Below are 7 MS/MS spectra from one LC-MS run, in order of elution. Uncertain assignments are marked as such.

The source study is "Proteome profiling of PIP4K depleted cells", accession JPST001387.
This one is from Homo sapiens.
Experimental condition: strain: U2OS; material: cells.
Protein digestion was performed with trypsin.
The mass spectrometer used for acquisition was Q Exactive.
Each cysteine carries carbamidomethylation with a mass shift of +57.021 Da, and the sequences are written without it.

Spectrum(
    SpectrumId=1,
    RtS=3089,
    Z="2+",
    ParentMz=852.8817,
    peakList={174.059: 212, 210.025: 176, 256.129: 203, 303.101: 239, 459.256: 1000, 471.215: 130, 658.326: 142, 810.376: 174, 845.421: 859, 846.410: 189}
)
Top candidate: [+42.0106]-MESPASSQPASMPQSK
Chance of being right: 0.90
PTMs: acetylation on the N-terminus | Precursor mass error: -0.4 ppm | Bonds covered: 5 of 15 | Neutral mass: 1703.749 Da
Labelled peaks: 459.26 y4, 845.42 y8, 303.10 b2, 174.06 b1, 256.13 int. SPA, 658.33 y13++

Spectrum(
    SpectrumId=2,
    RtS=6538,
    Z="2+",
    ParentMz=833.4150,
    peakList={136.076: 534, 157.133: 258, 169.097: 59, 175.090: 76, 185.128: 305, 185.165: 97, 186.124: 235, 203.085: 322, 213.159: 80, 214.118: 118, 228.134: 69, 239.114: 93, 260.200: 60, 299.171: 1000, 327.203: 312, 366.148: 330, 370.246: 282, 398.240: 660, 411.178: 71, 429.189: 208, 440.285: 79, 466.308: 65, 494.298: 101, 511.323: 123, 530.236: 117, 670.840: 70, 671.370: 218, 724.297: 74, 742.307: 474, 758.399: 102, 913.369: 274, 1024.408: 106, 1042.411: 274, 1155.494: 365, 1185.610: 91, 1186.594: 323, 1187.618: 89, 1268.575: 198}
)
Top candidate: no reliable match
Neutral mass: 1664.815 Da

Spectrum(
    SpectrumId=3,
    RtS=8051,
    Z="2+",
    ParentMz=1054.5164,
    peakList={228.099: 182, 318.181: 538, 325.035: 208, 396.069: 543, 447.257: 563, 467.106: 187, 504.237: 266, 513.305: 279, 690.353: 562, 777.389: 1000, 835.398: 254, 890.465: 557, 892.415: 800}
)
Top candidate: FGLLDQDLSNIGPAYDNQK
Chance of being right: 0.60
Neutral mass: 2107.018 Da
Labelled peaks: 892.42 y8, 318.18 b3, 504.24 y4, 835.40 y7

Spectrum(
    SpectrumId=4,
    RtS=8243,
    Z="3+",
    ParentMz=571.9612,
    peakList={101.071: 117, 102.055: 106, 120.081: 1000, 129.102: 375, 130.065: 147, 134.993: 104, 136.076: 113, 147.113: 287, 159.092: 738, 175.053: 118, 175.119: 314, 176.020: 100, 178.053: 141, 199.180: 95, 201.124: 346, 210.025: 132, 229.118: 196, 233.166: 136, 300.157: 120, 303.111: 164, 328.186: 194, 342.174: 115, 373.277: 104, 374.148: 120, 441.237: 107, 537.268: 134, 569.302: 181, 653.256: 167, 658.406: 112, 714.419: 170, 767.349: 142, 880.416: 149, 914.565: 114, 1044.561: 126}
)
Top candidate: not identified
Neutral mass: 1712.862 Da

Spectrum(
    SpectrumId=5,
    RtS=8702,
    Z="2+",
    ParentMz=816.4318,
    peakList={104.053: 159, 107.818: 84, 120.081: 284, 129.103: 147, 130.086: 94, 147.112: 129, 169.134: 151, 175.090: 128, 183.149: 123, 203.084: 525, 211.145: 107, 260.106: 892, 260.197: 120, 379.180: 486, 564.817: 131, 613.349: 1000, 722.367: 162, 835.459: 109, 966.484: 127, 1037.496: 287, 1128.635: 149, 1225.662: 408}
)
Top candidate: MAGFPPLVAEDIMLK
Chance of being right: 0.90
PTMs: none | Precursor mass error: +1.7 ppm | Bonds covered: 6 of 14 | Neutral mass: 1630.849 Da
Labelled peaks: 613.35 y11++, 260.11 b3, 203.08 b2, 1225.66 y11, 120.08 F immonium, 104.05 M immonium, 1128.64 y10, 129.10 y1-H2O, 564.82 y10++, 147.11 y1, 175.09 a2, 183.15 int. PL-CO, 260.20 y2, 211.15 int. PL, 130.09 y1-NH3

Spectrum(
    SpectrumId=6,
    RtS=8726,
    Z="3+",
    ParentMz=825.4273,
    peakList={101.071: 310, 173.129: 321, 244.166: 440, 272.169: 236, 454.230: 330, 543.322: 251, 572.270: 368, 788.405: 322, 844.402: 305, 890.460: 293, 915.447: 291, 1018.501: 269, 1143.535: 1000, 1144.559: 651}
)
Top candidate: DPIQPPELQLVTPMAEGDTGLPR
Chance of being right: 0.90
PTMs: none | Precursor mass error: +3.1 ppm | Bonds covered: 8 of 22 | Neutral mass: 2473.260 Da
Labelled peaks: 1143.54 y11, 572.27 y11++, 454.23 b4, 101.07 Q immonium, 844.40 y8, 890.46 b8, 915.45 y9, 1018.50 b9, 543.32 y5, 272.17 y2

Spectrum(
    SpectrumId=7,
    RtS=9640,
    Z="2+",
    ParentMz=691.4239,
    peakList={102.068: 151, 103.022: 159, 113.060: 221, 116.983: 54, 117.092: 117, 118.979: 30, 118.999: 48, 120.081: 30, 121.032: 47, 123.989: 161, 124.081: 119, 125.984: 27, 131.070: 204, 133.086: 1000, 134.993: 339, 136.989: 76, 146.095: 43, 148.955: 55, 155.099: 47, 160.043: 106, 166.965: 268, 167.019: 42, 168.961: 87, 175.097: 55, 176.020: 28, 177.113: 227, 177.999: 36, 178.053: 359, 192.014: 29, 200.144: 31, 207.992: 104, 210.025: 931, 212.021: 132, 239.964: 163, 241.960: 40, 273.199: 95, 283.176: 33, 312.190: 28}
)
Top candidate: no reliable match
Neutral mass: 1380.833 Da